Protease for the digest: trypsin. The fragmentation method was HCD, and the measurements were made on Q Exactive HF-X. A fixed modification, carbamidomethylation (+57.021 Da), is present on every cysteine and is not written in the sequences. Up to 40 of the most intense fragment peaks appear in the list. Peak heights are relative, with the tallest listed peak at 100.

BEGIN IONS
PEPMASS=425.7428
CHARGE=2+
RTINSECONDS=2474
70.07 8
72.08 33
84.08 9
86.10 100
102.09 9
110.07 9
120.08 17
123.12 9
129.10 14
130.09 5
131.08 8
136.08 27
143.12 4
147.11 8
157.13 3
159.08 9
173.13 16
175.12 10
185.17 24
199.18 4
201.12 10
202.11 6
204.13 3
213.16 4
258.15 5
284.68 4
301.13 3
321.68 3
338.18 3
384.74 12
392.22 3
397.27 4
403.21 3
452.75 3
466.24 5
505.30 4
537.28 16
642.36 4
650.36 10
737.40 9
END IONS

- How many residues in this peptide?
  7 amino acid residues.

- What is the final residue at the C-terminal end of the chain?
  Arginine, i.e. R.

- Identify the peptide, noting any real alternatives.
  LSLAQYR, very strong, 99%

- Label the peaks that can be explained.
  175.12: y1
338.18: y2
466.24: y3
537.28: y4
650.36: y5
737.40: y6
201.12: b2
173.13: a2
86.10: immonium L/I
136.08: immonium Y

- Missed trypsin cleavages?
  None.